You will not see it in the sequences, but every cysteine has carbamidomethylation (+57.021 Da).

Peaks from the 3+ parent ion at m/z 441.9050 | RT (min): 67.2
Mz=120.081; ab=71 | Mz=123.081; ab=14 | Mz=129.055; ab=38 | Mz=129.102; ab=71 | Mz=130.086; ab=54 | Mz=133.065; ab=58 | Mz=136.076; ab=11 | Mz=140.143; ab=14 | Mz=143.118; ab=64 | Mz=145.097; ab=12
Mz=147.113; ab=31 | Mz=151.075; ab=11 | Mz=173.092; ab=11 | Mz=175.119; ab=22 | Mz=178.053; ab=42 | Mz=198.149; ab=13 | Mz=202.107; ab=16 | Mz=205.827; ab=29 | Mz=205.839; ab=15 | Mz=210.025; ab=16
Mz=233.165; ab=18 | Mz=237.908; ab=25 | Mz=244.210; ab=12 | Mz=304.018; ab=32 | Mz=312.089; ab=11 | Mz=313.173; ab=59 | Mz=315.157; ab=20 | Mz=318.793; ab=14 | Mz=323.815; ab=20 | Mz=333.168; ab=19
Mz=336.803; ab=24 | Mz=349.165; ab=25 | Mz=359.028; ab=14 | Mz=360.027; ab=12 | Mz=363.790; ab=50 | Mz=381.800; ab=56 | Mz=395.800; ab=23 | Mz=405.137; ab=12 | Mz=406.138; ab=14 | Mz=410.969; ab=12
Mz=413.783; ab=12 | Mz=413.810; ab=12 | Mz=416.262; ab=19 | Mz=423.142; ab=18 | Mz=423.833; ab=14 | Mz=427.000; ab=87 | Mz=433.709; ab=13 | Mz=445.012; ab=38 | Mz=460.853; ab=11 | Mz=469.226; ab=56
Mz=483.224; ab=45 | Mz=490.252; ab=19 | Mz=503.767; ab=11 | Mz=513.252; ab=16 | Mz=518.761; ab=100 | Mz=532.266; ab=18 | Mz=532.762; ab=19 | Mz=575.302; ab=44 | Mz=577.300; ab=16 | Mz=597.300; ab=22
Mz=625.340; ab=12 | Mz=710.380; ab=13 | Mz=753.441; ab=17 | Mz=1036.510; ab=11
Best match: GLFIIDPNGVIK plus a calcium ion in place of two protons (+37.947 Da), site not determined - tentative, 40%
Peaks accounted for:
immonium F 120.081
y1-H2O+ 129.102
y1-NH3+ 130.086
a2+ 143.118
y1+ 147.113
y9++ 503.767
y10++ 577.300
y11-NH3++ 625.340

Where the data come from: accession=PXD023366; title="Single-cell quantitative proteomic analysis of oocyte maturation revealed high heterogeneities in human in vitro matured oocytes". This sample is of Homo sapiens origin. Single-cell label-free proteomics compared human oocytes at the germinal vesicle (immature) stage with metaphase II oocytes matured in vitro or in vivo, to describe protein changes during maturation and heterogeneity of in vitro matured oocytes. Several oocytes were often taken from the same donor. The sample: material: oocyte (single cell); time: metaphase II; treatment: in vitro maturation. For digestion, trypsin was used. Instrument used: Q Exactive HF. Fragmentation used: HCD.